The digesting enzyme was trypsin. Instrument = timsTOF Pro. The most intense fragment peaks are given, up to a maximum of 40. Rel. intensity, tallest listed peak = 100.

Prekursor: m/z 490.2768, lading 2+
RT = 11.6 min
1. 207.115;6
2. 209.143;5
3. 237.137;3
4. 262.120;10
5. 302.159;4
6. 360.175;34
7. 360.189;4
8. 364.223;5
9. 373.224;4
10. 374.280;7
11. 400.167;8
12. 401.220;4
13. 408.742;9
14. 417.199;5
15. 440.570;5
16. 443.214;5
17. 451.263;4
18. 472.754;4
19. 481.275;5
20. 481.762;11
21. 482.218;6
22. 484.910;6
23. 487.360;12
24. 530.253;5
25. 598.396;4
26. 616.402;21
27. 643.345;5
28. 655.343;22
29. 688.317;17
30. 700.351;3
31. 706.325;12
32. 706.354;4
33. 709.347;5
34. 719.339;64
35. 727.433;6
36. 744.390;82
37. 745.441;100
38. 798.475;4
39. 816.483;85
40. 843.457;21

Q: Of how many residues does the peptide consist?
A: 8 amino acid residues.

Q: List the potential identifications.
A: YAEELVKK
Chance of being right: 99%

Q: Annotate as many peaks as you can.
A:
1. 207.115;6 a2
2. 209.143;5 ?
3. 237.137;3 ?
4. 262.120;10 ?
5. 302.159;4 ?
6. 360.175;34 ?
7. 360.189;4 ?
8. 364.223;5 y6-H2O++
9. 373.224;4 y6++
10. 374.280;7 y3
11. 400.167;8 ?
12. 401.220;4 ?
13. 408.742;9 y7++
14. 417.199;5 ?
15. 440.570;5 ?
16. 443.214;5 internal AEEL
17. 451.263;4 ?
18. 472.754;4 ?
19. 481.275;5 parent-H2O++
20. 481.762;11 parent-NH3++
21. 482.218;6 ?
22. 484.910;6 ?
23. 487.360;12 y4
24. 530.253;5 ?
25. 598.396;4 y5-H2O
26. 616.402;21 y5
27. 643.345;5 ?
28. 655.343;22 ?
29. 688.317;17 ?
30. 700.351;3 ?
31. 706.325;12 ?
32. 706.354;4 ?
33. 709.347;5 ?
34. 719.339;64 ?
35. 727.433;6 y6-H2O
36. 744.390;82 ?
37. 745.441;100 y6
38. 798.475;4 y7-H2O
39. 816.483;85 y7
40. 843.457;21 ?

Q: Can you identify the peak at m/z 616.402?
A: m/z 616.402: y5, the last 5 residues (ELVKK), charge 1+.